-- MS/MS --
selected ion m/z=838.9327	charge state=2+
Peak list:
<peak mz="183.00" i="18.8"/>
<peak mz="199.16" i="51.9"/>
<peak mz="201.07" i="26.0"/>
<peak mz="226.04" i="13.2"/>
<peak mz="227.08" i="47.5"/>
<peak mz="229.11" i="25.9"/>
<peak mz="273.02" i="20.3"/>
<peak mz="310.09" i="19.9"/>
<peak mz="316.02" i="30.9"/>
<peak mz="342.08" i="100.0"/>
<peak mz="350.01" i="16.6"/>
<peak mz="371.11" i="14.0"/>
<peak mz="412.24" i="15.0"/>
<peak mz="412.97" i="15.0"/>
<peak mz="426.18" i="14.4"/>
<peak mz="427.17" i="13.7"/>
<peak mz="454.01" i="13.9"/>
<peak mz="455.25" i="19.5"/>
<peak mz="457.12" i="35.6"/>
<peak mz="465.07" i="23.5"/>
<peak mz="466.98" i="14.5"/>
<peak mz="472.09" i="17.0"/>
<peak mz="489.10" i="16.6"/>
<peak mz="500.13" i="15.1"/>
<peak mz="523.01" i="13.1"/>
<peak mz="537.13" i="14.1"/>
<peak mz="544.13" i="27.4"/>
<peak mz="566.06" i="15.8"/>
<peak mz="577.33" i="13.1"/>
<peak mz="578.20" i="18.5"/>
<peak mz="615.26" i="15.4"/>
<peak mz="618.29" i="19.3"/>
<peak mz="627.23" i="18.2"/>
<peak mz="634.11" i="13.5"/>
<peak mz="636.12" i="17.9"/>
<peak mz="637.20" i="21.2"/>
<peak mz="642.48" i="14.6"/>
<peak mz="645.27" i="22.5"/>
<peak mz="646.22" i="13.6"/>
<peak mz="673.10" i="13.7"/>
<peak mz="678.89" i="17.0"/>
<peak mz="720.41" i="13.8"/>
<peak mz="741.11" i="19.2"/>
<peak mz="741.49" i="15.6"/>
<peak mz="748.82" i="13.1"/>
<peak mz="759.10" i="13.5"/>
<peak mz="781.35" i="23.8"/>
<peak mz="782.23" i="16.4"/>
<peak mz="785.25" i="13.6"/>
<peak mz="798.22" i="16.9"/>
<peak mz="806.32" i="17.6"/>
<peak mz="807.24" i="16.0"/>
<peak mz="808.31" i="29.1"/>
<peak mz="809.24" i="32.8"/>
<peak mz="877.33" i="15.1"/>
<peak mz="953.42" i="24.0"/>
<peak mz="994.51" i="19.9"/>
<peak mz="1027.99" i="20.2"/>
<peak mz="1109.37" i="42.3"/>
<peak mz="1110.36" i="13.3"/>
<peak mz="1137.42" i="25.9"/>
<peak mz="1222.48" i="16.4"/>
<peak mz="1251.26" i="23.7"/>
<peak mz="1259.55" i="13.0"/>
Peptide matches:
* IIDILDWYTSFYK | 0.99
Modified residues: none
Calculated mass: 1675.8498 Da
Cleavages seen: 10 of 12
From protein: Extracellular solute-binding protein, family 1 (Tery_4188, Q10X32)
Protein positions: 253-265
Measured neutral mass: 1675.851 Da
Ions assigned:
| m/z | ion |
|---|---|
| 199.16 | a2 |
| 227.08 | b2 |
| 310.09 | y2 |
| 342.08 | b3 |
| 455.25 | b4 |
| 457.12 | y3 |
| 544.13 | y4 |
| 627.23 | y5-H2O |
| 645.27 | y5 |
| 808.31 | y6 |
| 994.51 | y7 |
| 1109.37 | y8 |
| 1110.36 | y8 M+1 |
| 1222.48 | y9 |

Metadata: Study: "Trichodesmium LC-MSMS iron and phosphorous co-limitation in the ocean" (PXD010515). Species: Trichodesmium erythraeum IMS101. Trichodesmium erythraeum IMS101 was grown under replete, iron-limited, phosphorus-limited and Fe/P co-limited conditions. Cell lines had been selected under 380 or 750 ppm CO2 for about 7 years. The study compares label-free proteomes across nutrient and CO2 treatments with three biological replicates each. Experimental condition: strain: IMS101. Proteins were proteolysed with trypsin. Instrument used: Orbitrap Fusion. Fragment m/z values are accurate only to about 0.5.